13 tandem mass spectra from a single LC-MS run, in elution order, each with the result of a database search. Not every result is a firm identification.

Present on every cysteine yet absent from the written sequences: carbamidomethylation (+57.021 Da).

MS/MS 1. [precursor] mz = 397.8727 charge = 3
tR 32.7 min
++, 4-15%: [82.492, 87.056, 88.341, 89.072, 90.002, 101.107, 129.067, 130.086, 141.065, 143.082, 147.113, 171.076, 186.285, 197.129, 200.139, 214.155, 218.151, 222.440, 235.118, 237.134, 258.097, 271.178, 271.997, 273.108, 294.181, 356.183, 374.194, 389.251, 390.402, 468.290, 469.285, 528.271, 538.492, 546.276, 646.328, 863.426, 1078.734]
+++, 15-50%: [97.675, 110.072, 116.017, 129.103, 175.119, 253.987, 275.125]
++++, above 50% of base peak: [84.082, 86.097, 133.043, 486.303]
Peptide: HHVTACPTLR, firm, 99%
Theoretical neutral mass: 1190.5979 Da | Error: -1.3 ppm | Explained intensity: 53% | From protein: CCHC-type domain-containing protein (LtaPh_3328900, A0A640KSM6) | Protein's organism: Leishmania tarentolae
Explained peaks: Imm-C(cam) at 133.043, y4 at 486.303, Imm-L/I at 86.097, Imm-H at 110.072, b2 at 275.125, y1 at 175.119, b5 at 546.276, b3-H2O at 356.183, b5-H2O at 528.271, internal HV at 237.134, y3 at 389.251, y4-H2O at 468.290, b3 at 374.194, y5 at 646.328, y2-NH3 at 271.178

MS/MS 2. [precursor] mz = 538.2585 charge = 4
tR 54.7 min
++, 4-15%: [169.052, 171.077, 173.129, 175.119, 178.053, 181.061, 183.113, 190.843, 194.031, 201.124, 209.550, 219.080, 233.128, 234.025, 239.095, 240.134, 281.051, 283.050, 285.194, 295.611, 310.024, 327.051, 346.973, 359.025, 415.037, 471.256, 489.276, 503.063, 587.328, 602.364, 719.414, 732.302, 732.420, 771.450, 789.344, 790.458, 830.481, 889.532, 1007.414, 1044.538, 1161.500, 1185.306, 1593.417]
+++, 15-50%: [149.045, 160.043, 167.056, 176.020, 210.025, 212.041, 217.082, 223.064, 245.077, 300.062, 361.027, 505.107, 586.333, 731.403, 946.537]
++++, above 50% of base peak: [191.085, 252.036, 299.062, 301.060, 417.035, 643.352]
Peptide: SMEERTTDGVSGEKGPLNSR, good, 90%
Theoretical neutral mass: 2149.0070 Da | Error: -1.0 ppm | Explained intensity: 19% | From protein: Uncharacterized protein (LtaPh_3120300, A0A640KQ07) | Protein's organism: Leishmania tarentolae
Explained peaks: a2 at 191.085, y6 at 643.352, y5 at 586.333, b2 at 219.080, y7 at 771.450, b9 at 1007.414, y1 at 175.119, y4 at 489.276, y10 at 1044.538

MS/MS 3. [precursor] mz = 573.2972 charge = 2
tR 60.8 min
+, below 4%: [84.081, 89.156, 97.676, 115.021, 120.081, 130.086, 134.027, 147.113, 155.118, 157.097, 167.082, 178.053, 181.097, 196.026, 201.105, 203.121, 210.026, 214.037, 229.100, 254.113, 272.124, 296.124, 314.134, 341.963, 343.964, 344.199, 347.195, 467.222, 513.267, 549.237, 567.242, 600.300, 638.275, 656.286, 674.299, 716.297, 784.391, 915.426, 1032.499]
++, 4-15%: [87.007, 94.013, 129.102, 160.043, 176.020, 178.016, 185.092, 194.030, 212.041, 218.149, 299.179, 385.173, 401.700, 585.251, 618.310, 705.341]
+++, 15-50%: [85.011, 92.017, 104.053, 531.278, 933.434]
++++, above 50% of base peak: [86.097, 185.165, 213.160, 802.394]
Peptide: IVMPSSPSEAK, firm, 99%
Theoretical neutral mass: 1144.5798 Da | Error: +0.0 ppm | Explained intensity: 77% | From protein: 3-methyl-2-oxobutanoate dehydrogenase (2-methylpropanoyl-transferring) (LtaPh_3501600, A0A640KSL7) | Protein's organism: Leishmania tarentolae
Explained peaks: b2 at 213.160, a2 at 185.165, y8 at 802.394, Imm-L/I at 86.097, Imm-M at 104.053, y9 at 933.434, y5 at 531.278, y7 at 705.341, y6 at 618.310, y2 at 218.149, y8^2 at 401.700, internal PS at 185.092, y1-H2O at 129.102, internal PSSPSE at 585.251, internal PSEA at 385.173, y1 at 147.113, y8-H2O at 784.391, internal MP-CO at 201.105, internal PSS-H2O at 254.113, y6-H2O at 600.300, y9-H2O at 915.426, y10 at 1032.499, Imm-K-NH3 at 84.081, internal MP at 229.100, b3 at 344.199, internal PS-CO at 157.097, y9^2 at 467.222, y1-NH3 at 130.086, internal PSS at 272.124, internal PSE at 314.134, internal PS-H2O at 167.082, y5-H2O at 513.267, internal PSE-H2O at 296.124, y3 at 347.195

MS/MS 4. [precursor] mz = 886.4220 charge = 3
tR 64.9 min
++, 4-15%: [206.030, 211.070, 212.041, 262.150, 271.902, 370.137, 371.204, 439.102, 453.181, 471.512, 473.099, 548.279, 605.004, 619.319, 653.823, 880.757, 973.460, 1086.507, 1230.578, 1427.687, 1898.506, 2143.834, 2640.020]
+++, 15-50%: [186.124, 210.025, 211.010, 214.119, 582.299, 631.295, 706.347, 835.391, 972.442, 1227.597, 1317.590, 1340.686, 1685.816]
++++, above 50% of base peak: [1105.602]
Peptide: NVLEGRGTEEAALSSGNHESASAQSR, good, 90%
Theoretical neutral mass: 2656.2437 Da | Error: +0.2 ppm | Explained intensity: 44% | From protein: Uncharacterized protein (LtaPh_1612200, A0A640KCQ4) | Protein's organism: Leishmania tarentolae
Explained peaks: y8 at 835.391, y7 at 706.347, a2 at 186.124, b2 at 214.119, b12 at 1227.597, y13 at 1317.590, y9 at 972.442, b17 at 1685.816, b13 at 1340.686, y6 at 619.319, parent-NH3^3 at 880.757, y5 at 548.279, y2 at 262.150, y10 at 1086.507

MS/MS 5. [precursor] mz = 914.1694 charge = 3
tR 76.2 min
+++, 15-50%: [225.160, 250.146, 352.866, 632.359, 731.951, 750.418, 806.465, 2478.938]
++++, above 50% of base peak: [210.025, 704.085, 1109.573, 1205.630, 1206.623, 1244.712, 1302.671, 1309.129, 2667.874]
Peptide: LVKGIYRYPPGPPPPPGAHNPTSTVK, tentative, 60%
Explained peaks: y12 13C at 1206.623, y13 at 1302.671, y12 at 1205.630, b11 at 1244.712, y6 at 632.359

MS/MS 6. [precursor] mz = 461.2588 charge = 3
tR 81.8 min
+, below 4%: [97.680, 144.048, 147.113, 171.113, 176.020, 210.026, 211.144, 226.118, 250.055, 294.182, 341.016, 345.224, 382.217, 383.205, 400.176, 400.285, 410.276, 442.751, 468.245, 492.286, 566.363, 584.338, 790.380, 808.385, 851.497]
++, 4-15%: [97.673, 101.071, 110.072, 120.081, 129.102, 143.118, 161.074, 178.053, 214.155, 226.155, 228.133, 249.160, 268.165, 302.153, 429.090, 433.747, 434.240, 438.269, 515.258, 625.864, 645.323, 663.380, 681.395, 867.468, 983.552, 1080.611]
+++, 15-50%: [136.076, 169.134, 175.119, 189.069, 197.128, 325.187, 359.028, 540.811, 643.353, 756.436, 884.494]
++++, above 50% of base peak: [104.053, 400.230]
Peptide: MGLPVQLKDPQR, firm, 99%
Theoretical neutral mass: 1380.7548 Da | Error: -0.1 ppm | Explained intensity: 76% | From protein: Kinteoplast poly(A) polymerase complex 1 subunit (LtaPh_3228700, A0A640KPE5) | Protein's organism: Leishmania tarentolae
Explained peaks: y3 at 400.230, Imm-M at 104.053, b2 at 189.069, internal PV-CO at 169.134, y9^2 at 540.811, internal PVQ at 325.187, internal PV at 197.128, y7 at 884.494, y5 at 643.353, y6 at 756.436, y1 at 175.119, internal GL-CO at 143.118, internal PVQLKD at 681.395, y4 at 515.258, Imm-Q at 101.071, b3 at 302.153, a2 at 161.074, y7-NH3 at 867.468, internal VQ at 228.133, internal LPVQ at 438.269, y9 at 1080.611, y11^2 at 625.864, y7-NH3^2 at 434.240, y7-H2O^2 at 433.747, internal GLP at 268.165, y7^2 at 442.751, y8^2 at 492.286, internal PQ at 226.118, y3-H2O at 382.217, internal PVQLK at 566.363, internal LP at 211.144, internal GL at 171.113, y3-NH3 at 383.205

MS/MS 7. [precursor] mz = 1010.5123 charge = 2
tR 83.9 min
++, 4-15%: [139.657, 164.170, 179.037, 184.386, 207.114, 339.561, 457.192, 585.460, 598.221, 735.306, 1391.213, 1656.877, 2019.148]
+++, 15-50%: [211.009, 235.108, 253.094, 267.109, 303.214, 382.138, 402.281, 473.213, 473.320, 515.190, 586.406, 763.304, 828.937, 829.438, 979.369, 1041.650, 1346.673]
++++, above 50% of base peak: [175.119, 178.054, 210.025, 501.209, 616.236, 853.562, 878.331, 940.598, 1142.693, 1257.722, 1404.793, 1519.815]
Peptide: YAEHDFDTTSPAVLAVKR, firm, 99%
Theoretical neutral mass: 2019.0062 Da | Error: +1.9 ppm | Explained intensity: 81%
Explained peaks: b5 at 616.236, y1 at 175.119, y13 at 1404.793, y14 at 1519.815, y11 at 1142.693, y12 at 1257.722, y8 at 853.562, b7 at 878.331, y9 at 940.598, b4 at 501.209, y10 at 1041.650, internal HD at 253.094, b6 at 763.304, a4 at 473.213, y4 at 473.320, internal EH at 267.109, y5 at 586.406, y15^2 13C at 829.438, internal EHD at 382.138, y2 at 303.214, b8 at 979.369, b2 at 235.108, y3 at 402.281, y15^2 at 828.937, internal HDFD at 515.190, a6 at 735.306, y15 at 1656.877, b5-H2O at 598.221, a2 at 207.114

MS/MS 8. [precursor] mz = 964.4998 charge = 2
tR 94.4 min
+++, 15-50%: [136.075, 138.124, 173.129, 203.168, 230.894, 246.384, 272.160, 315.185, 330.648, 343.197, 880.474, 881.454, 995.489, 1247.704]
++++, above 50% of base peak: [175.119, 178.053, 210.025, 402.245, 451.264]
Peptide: TVAALKAYDDASRDIYR, good, 90%
Theoretical neutral mass: 1926.9799 Da | Error: +2.6 ppm | Explained intensity: 41% | From protein: Mitochondrial RNA binding complex 1 subunit (LtaPh_3327400, A0A640KWS6) | Protein's organism: Leishmania tarentolae
Explained peaks: y1 at 175.119, y3 at 451.264, y8 at 995.489, b4 at 343.197, b3 at 272.160, Imm-Y at 136.075, a2 at 173.129

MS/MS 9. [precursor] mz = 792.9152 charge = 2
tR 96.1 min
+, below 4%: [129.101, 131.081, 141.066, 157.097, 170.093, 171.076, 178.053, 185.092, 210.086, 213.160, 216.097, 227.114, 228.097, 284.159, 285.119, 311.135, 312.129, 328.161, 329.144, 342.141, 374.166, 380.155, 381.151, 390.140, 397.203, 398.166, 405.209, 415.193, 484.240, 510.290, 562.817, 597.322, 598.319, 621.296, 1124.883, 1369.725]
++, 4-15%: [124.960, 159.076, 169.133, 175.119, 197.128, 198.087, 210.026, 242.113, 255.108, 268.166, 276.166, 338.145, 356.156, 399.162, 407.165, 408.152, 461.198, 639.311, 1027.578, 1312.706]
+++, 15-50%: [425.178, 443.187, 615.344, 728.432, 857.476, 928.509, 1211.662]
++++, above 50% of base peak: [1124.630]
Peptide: GGTGTSPVAELPLETR, firm, 99%
Theoretical neutral mass: 1583.8155 Da | Error: +0.2 ppm | Explained intensity: 76%
Explained peaks: y10 at 1124.630, y5 at 615.344, y8 at 928.509, b6-H2O at 443.187, y11 at 1211.662, y6 at 728.432, y7 at 857.476, y2 at 276.166, y9 at 1027.578, b5-H2O at 356.156, internal PV-CO at 169.133, internal PV at 197.128, b4-H2O at 255.108, b8-H2O at 639.311, y1 at 175.119, b3-H2O at 198.087, y12 at 1312.706, b6 at 461.198, internal PVA at 268.166, internal GT at 159.076, b3 at 216.097, y5-NH3 at 598.319, internal SPV at 284.159, y10^2 at 562.817, y3 at 405.209, internal PVAEL at 510.290, internal SP at 185.092, y13 at 1369.725, internal GT-H2O at 141.066, internal SP-CO at 157.097, b5 at 374.166, internal GT-CO at 131.081

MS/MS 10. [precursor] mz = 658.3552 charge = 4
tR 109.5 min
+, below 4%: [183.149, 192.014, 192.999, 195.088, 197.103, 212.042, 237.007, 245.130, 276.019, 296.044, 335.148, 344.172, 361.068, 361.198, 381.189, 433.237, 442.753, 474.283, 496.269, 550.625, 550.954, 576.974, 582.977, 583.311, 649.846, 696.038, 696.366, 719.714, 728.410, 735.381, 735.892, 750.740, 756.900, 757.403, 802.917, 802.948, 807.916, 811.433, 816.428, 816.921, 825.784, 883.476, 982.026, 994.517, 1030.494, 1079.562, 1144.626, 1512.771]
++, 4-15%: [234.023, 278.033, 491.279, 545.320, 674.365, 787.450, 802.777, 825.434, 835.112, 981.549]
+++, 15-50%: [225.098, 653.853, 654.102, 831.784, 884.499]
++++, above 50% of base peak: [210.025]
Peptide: HSGVATVGRPRPPSSYPPIEALWR, firm, 99%
Theoretical neutral mass: 2629.3877 Da | Error: +1.5 ppm | Explained intensity: 59% | From protein: Mitochondrial RNA binding complex 1 subunit (LtaPh_3327400, A0A640KWS6) | Protein's organism: Leishmania tarentolae
Explained peaks: y23^3 at 831.784, parent-NH3^4 at 654.102, parent-H2O^4 at 653.853, b2 at 225.098, y7 at 884.499, y8^2 at 491.279, y22^3 at 802.777, y8 at 981.549, y4 at 545.320, y5 at 674.365, b16^2 at 825.434, y6 at 787.450, b16^3 13C at 550.954, a2 at 197.103, y15^2 at 883.476, y2-NH3 at 344.172, b20^3 13C at 696.366, b17^3 13C at 583.311, b16-NH3^2 at 816.921, b15-NH3^2 at 735.381, b22^3 at 757.403, b16^3 at 550.625, b21^3 at 719.714, b17^3 at 582.977, b9^2 at 433.237, y13^2 at 756.900, y3 at 474.283, y7^2 at 442.753, b20^3 at 696.038, y2 at 361.198, b15^3 at 496.269, y9 at 1144.626, b4 at 381.189, b16-H2O^2 at 816.428, y13 at 1512.771, y20^3 at 750.740

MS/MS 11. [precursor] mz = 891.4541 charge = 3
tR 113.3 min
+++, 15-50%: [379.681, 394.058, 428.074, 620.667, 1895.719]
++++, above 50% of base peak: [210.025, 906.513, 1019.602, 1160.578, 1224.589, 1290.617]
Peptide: GVPRPAITNLHYEPM[Oxidation]WNQTLYR, tentative, 60%
Explained peaks: y9 at 1224.589, b9 at 906.513, b10 at 1019.602, y9-CH4SO at 1160.578

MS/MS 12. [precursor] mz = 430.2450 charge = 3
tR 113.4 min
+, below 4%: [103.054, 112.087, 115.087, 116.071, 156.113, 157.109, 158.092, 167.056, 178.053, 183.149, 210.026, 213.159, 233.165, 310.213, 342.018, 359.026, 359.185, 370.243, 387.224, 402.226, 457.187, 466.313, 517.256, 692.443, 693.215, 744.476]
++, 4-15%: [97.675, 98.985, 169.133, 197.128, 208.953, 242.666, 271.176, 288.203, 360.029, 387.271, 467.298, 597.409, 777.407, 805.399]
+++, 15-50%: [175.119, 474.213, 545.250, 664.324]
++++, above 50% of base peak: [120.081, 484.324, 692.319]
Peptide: RAMDAFLPVLR, firm, 99%
Theoretical neutral mass: 1287.7122 Da | Error: +0.8 ppm | Explained intensity: 89% | From protein: [acyl-carrier-protein] S-malonyltransferase (LtaPh_3535100, A0A640KTC9) | Protein's organism: Leishmania tarentolae
Explained peaks: y4 at 484.324, Imm-F at 120.081, b6 at 692.319, b5 at 545.250, b4 at 474.213, a6 at 664.324, y1 at 175.119, y3 at 387.271, y2 at 288.203, internal PV-CO at 169.133, internal PV at 197.128, y5 at 597.409, y4^2 at 242.666, y2-NH3 at 271.176, y4-NH3 at 467.298, a7 at 777.407, b7 at 805.399, y1-NH3 at 158.092, internal LPV at 310.213, b4-NH3 at 457.187, a5 at 517.256, Imm-R-NH3 at 112.087, y1-H2O at 157.109, y3-NH3 at 370.243, y6 at 744.476, y4-H2O at 466.313, b3 at 359.185, internal VL at 213.159

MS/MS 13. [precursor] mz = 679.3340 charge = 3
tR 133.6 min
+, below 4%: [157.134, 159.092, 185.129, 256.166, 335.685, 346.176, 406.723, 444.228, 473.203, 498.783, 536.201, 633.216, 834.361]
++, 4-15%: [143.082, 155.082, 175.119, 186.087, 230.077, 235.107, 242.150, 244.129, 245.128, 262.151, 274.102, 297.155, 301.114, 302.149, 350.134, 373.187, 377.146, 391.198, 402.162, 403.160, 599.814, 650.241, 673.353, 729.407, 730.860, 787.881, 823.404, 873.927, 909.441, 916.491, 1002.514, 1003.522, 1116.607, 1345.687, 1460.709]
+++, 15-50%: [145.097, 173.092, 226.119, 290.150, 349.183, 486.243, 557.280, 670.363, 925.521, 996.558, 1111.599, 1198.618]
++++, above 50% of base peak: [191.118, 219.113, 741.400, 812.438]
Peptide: FAATANDFSDALAALAHSSR, firm, 99%
Theoretical neutral mass: 2034.9759 Da | Error: +2.1 ppm | Explained intensity: 87% | From protein: Pentacotripeptide-repeat region of PRORP domain-containing protein (LtaPh_1809200, A0A640KFG6) | Protein's organism: Leishmania tarentolae
Explained peaks: b2 at 219.113, a2 at 191.118, y8 at 812.438, y7 at 741.400, y5 at 557.280, y6 at 670.363, y12 at 1198.618, y4 at 486.243, y9 at 925.521, b3 at 290.150, y3 at 349.183, internal AT at 173.092, y10 at 996.558, internal AAT-H2O at 226.119, internal AT-CO at 145.097, b4-H2O at 373.187, internal AND at 301.114, y15^2 at 787.881, internal ND at 230.077, y13 at 1345.687, y16^2 at 823.404, y1 at 175.119, y13^2 at 673.353, internal AT-H2O at 155.082, y12^2 at 599.814, internal NDF at 377.146, b4 at 391.198, y2 at 262.151, y18^2 at 909.441, y14^2 at 730.860, internal AAT at 244.129, y17^2 at 873.927, internal TAND at 402.162, y14 at 1460.709, internal SDA at 274.102, internal FS at 235.107, internal AN at 186.087, internal DFS at 350.134, y10^2 at 498.783, internal AL-CO at 157.134, y8^2 at 406.723, b5-H2O at 444.228, y6^2 at 335.685, internal AL at 185.129, internal ALA at 256.166
Further peaks fit a co-eluting peptide: AAVLSWPLCLAR (2+), giving b2 at 143.082, b3 at 242.150, y6 at 729.407, y8 at 1002.514, b10 at 1111.599

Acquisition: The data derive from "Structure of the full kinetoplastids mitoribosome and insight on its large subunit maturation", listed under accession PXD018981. Species listed for the study: Leishmania tarentolae and Trypanosoma cruzi cruzi. Cryo-EM study of mitoribosomes purified from the kinetoplastid parasites Leishmania tarentolae and Trypanosoma cruzi. Proteomics of the purified mitoribosome samples identifies their protein composition. The two species are analysed separately, without a treatment comparison. Proteins were cut into peptides with trypsin. Instrument and fragmentation method: Q Exactive, HCD.